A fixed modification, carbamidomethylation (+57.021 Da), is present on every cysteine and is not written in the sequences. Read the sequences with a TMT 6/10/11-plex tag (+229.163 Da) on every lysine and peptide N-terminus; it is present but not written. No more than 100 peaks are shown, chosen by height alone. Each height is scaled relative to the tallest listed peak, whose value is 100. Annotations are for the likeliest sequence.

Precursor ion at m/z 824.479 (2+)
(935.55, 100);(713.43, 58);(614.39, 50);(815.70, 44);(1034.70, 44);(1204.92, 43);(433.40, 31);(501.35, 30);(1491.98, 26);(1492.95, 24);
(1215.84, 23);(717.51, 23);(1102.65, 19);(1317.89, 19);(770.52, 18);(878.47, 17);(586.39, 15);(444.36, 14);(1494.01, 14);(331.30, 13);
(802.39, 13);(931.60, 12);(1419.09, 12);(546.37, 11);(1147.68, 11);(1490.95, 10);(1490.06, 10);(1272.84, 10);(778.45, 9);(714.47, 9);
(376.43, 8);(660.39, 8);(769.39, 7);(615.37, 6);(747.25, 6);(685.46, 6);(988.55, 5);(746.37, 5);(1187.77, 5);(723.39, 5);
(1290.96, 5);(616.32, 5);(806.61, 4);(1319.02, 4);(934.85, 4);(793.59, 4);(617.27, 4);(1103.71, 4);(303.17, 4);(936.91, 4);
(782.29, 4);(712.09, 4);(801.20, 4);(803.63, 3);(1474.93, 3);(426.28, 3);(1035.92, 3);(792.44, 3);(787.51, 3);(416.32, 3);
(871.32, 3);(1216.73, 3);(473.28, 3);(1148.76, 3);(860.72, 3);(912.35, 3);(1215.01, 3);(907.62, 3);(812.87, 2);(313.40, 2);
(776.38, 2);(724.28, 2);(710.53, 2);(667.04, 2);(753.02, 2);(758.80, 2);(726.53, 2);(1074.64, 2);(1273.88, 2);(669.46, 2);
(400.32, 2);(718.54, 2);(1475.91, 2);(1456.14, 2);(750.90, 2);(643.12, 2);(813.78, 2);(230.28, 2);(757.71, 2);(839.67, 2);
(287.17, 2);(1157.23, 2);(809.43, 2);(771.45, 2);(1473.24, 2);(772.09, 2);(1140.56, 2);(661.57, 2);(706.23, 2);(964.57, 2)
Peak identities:
ion	m/z
y7	935.55
b5	713.43
b4	614.39
precursor-18^2	815.70
y8	1034.70
y10	1204.92
y2	433.40
b3	501.35
b10	1215.84
b9	1102.65
y11	1317.89
b6	770.52
y6	878.47
a4	586.39
b2	444.36
b1	331.30
y3	546.37
y9	1147.68
b11	1272.84
b5 13C	714.47
y1	376.43
b4 13C	615.37
a5	685.46
y11 13C	1319.02
b9 13C	1103.71
b2-18	426.28
b10 13C	1216.73
y9 13C	1148.76
a9	1074.64
b11 13C	1273.88
y5	718.54
b6 13C	771.45
Proposed peptide: TLGLVGCGN(deam)IGK (prob. 0.40)
Neutral mass: 1646.943 Da

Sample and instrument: Sample origin: Paratrimastix pyriformis. Sample details: material: cells; tmt channels: differential centrifugation subcellular fractions (LOPIT). Proteins were subjected to digestion with trypsin. Acquisition: CID on Orbitrap Fusion. Expect fragment mass errors of up to 0.5 m/z.